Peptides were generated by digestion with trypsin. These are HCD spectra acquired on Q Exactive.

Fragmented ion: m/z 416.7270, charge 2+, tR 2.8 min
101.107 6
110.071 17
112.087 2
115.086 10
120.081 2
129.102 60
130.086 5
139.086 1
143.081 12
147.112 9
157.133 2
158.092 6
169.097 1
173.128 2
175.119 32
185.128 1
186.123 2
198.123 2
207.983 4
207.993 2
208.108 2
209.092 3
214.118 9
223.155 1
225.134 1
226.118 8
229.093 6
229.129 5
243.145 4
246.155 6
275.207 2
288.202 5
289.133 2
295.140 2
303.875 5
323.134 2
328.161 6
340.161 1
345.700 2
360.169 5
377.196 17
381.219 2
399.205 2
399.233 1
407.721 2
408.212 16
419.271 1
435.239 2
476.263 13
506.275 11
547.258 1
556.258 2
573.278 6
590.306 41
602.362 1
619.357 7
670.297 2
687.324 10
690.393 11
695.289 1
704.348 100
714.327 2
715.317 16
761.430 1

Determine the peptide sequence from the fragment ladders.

A neutral mass of 831.439 Da follows from the precursor at m/z 416.7270 with charge 2+.

Here is the y series, read from the C-terminus and starting from water plus a proton (19.018):
y1 175.119: +156.101 = R
y2 246.155: +71.036 = A
y3 377.196: +131.041 = M
y4 476.263: +99.067 = V
y5 590.306: +114.043 = N
y6 704.348: +114.042 = N
From the final y ion to the whole peptide (MH+): 128.10 = K

Peptide: KNNVMAR | calculated mass: 831.439 Da.

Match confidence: 0.99
Annotated peaks: 101.107 = a1 | 112.087 = imm(R-NH3) | 158.092 = y1-NH3 | 175.119 = y1 | 186.123 = int(NV-CO) | 214.118 = int(NV) | 225.134 = b2-H2O | 226.118 = b2-NH3 | 229.093 = int(NN) | 229.129 = y2-NH3 | 243.145 = b2 | 246.155 = y2 | 328.161 = int(NNV) | 340.161 = b3-NH3 | 360.169 = y3-NH3 | 377.196 = y3 | 407.721 = precursor-H2O++ | 408.212 = precursor-NH3++ | 476.263 = y4 | 573.278 = y5-NH3 | 590.306 = y5 | 687.324 = y6-NH3 | 704.348 = y6